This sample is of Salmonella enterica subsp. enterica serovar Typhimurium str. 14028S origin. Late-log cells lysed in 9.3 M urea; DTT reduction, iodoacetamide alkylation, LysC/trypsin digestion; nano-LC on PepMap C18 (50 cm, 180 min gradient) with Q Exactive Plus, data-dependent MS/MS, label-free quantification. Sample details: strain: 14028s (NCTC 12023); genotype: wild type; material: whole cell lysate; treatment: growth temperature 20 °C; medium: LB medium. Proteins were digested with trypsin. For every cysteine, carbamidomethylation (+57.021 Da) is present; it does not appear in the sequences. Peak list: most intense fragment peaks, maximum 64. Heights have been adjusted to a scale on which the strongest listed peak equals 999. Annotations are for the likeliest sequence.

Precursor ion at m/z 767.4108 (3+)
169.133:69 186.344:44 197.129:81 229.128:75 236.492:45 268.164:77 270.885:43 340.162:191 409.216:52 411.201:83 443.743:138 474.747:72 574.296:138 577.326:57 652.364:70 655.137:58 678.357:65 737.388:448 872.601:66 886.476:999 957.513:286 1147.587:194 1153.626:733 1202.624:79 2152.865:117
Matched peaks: [(169.133, "int PV-CO"), (197.129, "int PV"), (268.164, "int APV"), (340.162, "int QPGG"), (409.216, "b4"), (411.201, "int PGGQA"), (443.743, "y9^2"), (474.747, "b10^2"), (574.296, "b12^2"), (577.326, "y12^2"), (737.388, "b7"), (886.476, "y9"), (957.513, "y10"), (1147.587, "b12"), (1153.626, "y12")]
Ranked matches:
  ISHASLQPGGQAPVAPSAINAGTR: good, 90%
PTMs: none
Elemental formula: C98H162N32O32
Precursor mass error: +3.2 ppm
Matched intensity: 85%
Backbone bonds with an ion: 6 of 23
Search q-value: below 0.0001
Measured neutral mass: 2299.211 Da
Residues the ladder does not order: I1-A4, S5-Q7, P8-G10, Q11-A12, P13-V14, P16-R24